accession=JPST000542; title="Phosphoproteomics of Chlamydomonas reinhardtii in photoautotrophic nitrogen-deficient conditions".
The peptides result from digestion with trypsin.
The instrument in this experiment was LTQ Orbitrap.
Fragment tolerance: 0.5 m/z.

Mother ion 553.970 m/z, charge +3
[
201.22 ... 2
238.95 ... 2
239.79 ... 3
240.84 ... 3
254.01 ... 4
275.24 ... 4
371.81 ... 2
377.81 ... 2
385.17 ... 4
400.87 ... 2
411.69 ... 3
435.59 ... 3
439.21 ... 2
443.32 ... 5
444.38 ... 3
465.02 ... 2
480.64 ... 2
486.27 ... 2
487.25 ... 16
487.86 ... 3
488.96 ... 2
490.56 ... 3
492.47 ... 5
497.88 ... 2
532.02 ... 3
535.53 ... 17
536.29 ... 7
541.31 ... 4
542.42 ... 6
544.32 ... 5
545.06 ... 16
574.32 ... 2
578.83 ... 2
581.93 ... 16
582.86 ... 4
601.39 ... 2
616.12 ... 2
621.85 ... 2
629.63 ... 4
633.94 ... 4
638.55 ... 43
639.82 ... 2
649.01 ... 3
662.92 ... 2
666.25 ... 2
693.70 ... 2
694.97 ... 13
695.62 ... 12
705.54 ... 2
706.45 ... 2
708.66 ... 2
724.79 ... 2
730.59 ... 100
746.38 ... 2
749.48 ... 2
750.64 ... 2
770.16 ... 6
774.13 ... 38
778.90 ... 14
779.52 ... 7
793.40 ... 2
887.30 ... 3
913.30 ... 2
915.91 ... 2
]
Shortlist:
* LSALIM(+15.99)NPVVESDKK - very high, 99%
Backbone bonds with an ion: 6 of 14
Measured neutral mass: 1658.888 Da
Order taken from the database: M6-D13
Annotation:
m/z 275.24: y2
m/z 581.93: y10++
m/z 638.55: y11++
m/z 694.97: y12++
m/z 730.59: y13++
m/z 487.25: y13+++
m/z 774.13: y14++
m/z 201.22: b2
m/z 385.17: b4